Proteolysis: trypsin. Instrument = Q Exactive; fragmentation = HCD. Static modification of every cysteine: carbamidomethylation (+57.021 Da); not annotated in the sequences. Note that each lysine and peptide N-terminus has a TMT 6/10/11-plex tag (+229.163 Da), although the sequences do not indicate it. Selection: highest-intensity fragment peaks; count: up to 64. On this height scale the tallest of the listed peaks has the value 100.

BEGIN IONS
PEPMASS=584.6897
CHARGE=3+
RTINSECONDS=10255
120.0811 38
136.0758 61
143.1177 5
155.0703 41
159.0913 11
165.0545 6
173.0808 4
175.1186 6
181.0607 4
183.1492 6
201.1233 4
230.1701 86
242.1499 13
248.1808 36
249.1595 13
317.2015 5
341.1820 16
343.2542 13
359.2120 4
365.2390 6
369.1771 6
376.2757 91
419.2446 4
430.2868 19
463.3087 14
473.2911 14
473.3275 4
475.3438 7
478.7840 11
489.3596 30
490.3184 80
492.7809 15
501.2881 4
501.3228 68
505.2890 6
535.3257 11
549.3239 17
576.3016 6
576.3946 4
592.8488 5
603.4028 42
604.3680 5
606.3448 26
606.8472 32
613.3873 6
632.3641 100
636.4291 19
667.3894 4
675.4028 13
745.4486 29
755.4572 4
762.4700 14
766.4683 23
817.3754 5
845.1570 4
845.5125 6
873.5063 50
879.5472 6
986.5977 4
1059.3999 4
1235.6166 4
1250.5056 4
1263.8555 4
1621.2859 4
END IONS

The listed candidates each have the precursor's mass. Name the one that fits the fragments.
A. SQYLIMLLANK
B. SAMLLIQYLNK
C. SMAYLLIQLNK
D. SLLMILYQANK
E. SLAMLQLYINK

Select E (SLAMLQLYINK). Matched b and y ions stand at 3 for A, 8 for B, 4 for C, 4 for D and 12 for E.

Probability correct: 99%
Peaks accounted for: 632.36 [b4], 376.28 [y1], 230.17 [intact tag], 490.32 [y2], 501.32 [b3], 136.08 [imm(Y)], 873.51 [b6], 603.40 [y3], 745.45 [b5], 766.47 [y4], 430.29 [b2], 473.29 [y2-NH3], 242.15 [int LQ], 845.51 [a6], 879.55 [y5], 317.20 [b1], 604.37 [a4], 473.33 [a3], 986.60 [b7]